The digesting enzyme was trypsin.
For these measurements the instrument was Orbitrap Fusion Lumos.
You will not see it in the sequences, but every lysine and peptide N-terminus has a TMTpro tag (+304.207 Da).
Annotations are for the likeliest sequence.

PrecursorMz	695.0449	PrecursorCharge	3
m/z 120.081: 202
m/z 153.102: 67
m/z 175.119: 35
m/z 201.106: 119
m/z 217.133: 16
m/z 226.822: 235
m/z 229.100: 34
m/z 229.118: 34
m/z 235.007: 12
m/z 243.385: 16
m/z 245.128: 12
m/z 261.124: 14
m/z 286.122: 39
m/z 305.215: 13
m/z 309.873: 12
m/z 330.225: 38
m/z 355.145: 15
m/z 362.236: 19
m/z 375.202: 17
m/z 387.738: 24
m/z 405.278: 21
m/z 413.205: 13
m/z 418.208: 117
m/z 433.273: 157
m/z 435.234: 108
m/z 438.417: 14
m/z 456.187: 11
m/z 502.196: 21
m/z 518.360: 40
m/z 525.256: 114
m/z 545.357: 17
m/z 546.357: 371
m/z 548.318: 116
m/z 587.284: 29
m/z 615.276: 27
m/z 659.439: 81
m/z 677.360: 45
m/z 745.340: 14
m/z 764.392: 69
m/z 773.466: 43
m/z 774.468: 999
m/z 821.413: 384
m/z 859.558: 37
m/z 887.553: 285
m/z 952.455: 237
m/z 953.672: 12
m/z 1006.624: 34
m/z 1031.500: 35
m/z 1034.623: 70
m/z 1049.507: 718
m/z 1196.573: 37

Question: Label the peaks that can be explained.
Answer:
ion	m/z
b5+	774.468
y9+	1049.507
y7+	821.413
b3+	546.357
b6+	887.553
y8+	952.455
F immonium	120.081
b2+	433.273
int. PM-CO	201.106
y3-NH3+	418.208
y4+	548.318
y9++	525.256
y3+	435.234
b4+	659.439
b7+	1034.623
y6+	764.392
y5+	677.360
a3+	518.360
int. PMG	286.122
a6+	859.558
y10+	1196.573
y9-H2O+	1031.500
y1+	175.119
int. LD	229.118
int. PM	229.100
a7+	1006.624
int. PMGSEL	615.276
a2+	405.278
int. PMGSE	502.196
b1+	362.236
int. FP-CO	217.133
int. PY	261.124
intact tag	305.215
int. FP	245.128

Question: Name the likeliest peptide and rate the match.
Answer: GALLDLFPMGSELPYR, confident, 99%

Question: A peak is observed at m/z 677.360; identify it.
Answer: The signal at m/z 677.360 corresponds to y5+, namely the last 5 residues (ELPYR), charge 1+.

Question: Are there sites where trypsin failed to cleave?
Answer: It has none.

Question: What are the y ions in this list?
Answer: y1, y3, y4, y5, y6, y7, y8, y9 and y10.

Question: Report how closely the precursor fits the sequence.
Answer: The m/z calculates to 695.0454, so the error is -0.8 ppm.